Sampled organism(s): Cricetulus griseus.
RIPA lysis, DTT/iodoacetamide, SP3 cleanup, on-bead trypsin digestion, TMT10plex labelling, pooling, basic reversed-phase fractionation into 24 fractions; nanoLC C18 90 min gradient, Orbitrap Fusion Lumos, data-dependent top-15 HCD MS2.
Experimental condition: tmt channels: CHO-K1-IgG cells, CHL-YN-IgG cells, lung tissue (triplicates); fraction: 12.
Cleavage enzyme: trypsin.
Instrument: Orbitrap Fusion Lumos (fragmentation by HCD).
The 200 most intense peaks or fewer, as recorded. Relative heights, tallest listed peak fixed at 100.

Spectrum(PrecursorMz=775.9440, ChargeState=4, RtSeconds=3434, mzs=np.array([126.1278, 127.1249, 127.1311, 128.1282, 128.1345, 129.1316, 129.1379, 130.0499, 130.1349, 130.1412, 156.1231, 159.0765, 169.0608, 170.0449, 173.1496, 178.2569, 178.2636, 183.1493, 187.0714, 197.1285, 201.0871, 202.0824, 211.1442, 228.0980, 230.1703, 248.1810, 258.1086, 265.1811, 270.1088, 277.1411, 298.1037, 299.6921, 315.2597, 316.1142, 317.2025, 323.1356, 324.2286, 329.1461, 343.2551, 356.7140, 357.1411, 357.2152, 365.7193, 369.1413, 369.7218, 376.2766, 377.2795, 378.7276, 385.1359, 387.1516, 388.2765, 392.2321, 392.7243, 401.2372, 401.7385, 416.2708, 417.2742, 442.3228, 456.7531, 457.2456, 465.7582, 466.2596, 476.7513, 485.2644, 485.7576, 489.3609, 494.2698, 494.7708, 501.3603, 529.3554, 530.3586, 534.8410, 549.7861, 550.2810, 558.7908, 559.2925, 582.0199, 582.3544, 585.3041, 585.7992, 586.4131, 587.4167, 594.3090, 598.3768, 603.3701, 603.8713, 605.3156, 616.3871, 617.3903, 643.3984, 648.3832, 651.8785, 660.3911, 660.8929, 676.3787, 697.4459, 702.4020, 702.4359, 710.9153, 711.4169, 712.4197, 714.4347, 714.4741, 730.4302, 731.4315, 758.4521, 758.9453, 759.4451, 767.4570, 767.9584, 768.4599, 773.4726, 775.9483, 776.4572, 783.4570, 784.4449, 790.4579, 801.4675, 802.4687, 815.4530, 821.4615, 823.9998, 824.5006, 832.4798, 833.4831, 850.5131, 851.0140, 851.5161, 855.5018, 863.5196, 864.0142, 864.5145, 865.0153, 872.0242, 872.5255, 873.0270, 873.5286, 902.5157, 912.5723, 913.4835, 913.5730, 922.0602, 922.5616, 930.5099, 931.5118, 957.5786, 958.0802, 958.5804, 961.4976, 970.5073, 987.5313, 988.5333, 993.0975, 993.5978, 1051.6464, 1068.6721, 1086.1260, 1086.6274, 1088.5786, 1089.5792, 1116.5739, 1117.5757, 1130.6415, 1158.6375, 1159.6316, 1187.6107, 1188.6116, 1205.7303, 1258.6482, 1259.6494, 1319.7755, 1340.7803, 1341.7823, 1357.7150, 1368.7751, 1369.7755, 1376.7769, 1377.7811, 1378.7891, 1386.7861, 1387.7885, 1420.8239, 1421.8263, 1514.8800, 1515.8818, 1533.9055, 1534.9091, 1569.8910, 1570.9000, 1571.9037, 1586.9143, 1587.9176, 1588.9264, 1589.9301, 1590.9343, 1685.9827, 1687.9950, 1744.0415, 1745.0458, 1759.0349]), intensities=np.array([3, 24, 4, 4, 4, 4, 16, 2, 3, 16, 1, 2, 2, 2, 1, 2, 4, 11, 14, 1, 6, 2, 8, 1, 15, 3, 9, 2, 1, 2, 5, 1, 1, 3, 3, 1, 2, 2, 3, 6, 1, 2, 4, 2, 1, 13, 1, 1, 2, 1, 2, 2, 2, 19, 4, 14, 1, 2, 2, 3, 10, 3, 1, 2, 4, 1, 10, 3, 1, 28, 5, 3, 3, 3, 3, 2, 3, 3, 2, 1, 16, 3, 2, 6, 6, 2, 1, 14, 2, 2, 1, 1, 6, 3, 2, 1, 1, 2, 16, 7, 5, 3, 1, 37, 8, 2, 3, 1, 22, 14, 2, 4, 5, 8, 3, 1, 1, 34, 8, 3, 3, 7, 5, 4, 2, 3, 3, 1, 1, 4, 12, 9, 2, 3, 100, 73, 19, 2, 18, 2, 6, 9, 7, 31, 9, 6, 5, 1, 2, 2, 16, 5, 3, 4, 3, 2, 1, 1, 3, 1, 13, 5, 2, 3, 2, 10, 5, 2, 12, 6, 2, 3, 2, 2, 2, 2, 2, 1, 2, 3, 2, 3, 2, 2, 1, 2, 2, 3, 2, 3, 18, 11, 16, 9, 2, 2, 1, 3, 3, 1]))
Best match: [+229.1629]-SVLSNAEGEAAVPILTNHRPTQPLK[+229.1629]
Estimated probability: 99%
Modified residues: a TMT 6/10/11-plex tag on the N-terminus and a TMT 6/10/11-plex tag on K25
Molecular formula: C131[13C]8H232N36[15N]2O41
Theoretical neutral mass: 3099.7446 Da
Error: +0.7 ppm
Bonds covered: 23 of 24
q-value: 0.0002
Order not fixed by the main ion series: P20-T21
Explained peaks: 126.1278 = reporter, 127.1249 = reporter, 127.1311 = reporter, 128.1282 = reporter, 128.1345 = reporter, 129.1316 = reporter, 129.1379 = reporter, 130.1349 = reporter, 130.1412 = reporter, 159.0765 = int EG-CO, 169.0608 = int EG-H2O, 183.1493 = int PI-CO, 187.0714 = int EG, 197.1285 = int VP, 201.0871 = int AE, 202.0824 = int SN, 211.1442 = int PI, 230.1703 = tag ion, 258.1086 = int AEG, 298.1037 = int EGE-H2O, 316.1142 = int EGE, 317.2025 = b1, 324.2286 = int PIL, 329.1461 = int GEAA, 376.2766 = y1, 377.2795 = y1 isotope, 387.1516 = int AEGE, 388.2765 = a2, 416.2708 = b2, 417.2742 = b2 isotope, 489.3609 = y2, 501.3603 = a3, 529.3554 = b3, 530.3586 = b3 isotope, 534.8410 = y7^2, 582.0199 = y13^3, 582.3544 = y13^3 isotope, 586.4131 = y3, 587.4167 = y3 isotope, 598.3768 = b4-H2O, 603.3701 = y8^2, 603.8713 = y8^2 isotope, 616.3871 = b4, 617.3903 = b4 isotope, 651.8785 = y9-NH3^2, 660.3911 = y9^2, 660.8929 = y9^2 isotope, 676.3787 = int PILTNH, 697.4459 = y4-NH3, 702.4020 = y10-NH3^2, 702.4359 = a5, 710.9153 = y10^2, 711.4169 = y10^2 isotope, 714.4741 = y4, 730.4302 = b5, 731.4315 = b5 isotope, 758.4521 = y11-H2O^2, 758.9453 = y11-NH3^2, 759.4451 = y11-NH3^2 isotope, 767.4570 = y11^2, 767.9584 = y11^2 isotope, 768.4599 = y11^2 2nd isotope, 773.4726 = a6, 775.9483 = precursor^4, 783.4570 = b6-H2O, 784.4449 = b6-NH3, 801.4675 = b6, 802.4687 = b6 isotope, 823.9998 = y12^2, 824.5006 = y12^2 isotope, 863.5196 = y13-H2O^2, 864.0142 = y13-NH3^2, 864.5145 = y13-NH3^2 isotope, 865.0153 = y13-NH3^2 2nd isotope, 872.5255 = y13^2, 873.0270 = y13^2 isotope, 873.5286 = y13^2 2nd isotope, 902.5157 = a7, 912.5723 = y6, 913.4835 = b7-NH3, 913.5730 = y6 isotope, 922.0602 = y14^2, 922.5616 = y14^2 isotope, 930.5099 = b7, 931.5118 = b7 isotope, 957.5786 = y15^2, 958.0802 = y15^2 isotope, 958.5804 = y15^2 2nd isotope, 970.5073 = b8-NH3, 987.5313 = b8, 988.5333 = b8 isotope, 993.0975 = y16^2, 993.5978 = y16^2 isotope, 1051.6464 = y7-NH3, 1068.6721 = y7, 1086.1260 = y18^2, 1086.6274 = y18^2 isotope, 1088.5786 = a9, 1089.5792 = a9 isotope, 1116.5739 = b9, 1117.5757 = b9 isotope, 1187.6107 = b10, 1188.6116 = b10 isotope, 1205.7303 = y8, 1258.6482 = b11, 1259.6494 = b11 isotope, 1319.7755 = y9, 1357.7150 = b12, 1420.8239 = y10, 1421.8263 = y10 isotope, 1533.9055 = y11, 1534.9091 = y11 isotope, 1744.0415 = y13, 1745.0458 = y13 isotope